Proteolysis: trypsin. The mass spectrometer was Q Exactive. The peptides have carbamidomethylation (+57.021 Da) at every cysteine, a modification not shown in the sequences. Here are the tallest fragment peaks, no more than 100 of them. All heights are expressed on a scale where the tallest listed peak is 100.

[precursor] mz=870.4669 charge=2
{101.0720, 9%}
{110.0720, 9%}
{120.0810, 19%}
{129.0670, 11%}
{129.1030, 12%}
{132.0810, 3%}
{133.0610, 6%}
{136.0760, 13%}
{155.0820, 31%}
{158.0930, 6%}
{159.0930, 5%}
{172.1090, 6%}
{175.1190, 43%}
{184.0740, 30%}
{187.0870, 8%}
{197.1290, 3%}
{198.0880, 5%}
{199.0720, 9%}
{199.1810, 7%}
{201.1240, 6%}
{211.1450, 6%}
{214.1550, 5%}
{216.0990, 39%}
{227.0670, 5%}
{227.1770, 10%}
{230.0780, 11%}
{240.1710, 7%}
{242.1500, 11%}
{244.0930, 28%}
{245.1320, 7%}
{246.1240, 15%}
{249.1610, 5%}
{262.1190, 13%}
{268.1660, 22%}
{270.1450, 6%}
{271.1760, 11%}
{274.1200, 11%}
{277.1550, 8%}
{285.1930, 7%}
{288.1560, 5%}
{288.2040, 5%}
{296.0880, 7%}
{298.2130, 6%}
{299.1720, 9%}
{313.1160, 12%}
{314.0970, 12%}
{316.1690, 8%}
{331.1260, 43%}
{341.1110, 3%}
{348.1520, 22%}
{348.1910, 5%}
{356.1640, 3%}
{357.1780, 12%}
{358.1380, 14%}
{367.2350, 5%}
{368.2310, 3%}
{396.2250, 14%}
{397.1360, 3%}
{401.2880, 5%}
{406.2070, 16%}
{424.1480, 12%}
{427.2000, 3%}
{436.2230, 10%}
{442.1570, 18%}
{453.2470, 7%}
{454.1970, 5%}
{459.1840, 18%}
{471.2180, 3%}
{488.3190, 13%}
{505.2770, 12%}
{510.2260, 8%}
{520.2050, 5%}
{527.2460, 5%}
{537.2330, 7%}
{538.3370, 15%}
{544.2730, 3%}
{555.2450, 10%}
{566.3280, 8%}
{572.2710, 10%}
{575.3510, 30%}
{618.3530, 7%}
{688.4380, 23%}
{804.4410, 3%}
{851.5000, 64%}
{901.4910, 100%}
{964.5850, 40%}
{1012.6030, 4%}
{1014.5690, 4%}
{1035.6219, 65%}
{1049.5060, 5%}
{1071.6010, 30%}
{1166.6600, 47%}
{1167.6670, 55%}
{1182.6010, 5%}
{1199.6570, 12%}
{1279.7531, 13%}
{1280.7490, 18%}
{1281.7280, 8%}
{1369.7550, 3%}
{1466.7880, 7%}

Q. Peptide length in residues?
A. It contains 16 residues.

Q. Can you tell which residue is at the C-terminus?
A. Arginine (R).

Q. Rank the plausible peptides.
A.
1. SWPGLQGLPWLVGSSR [0.99]

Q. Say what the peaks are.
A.
101.0720,immonium Q
158.0930,y1-NH3
159.0930,immonium W
175.1190,y1
246.1240,a2
274.1200,b2
406.2070,y4
505.2770,y5
618.3530,y6
804.4410,y7
901.4910,y8
1014.5690,y9
1071.6010,y10
1199.6570,y11
1369.7550,y13
1466.7880,y14

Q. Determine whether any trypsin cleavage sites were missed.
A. None were missed.

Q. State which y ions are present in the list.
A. y1, y4, y5, y6, y7, y8, y9, y10, y11, y13 and y14.

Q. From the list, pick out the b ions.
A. b2.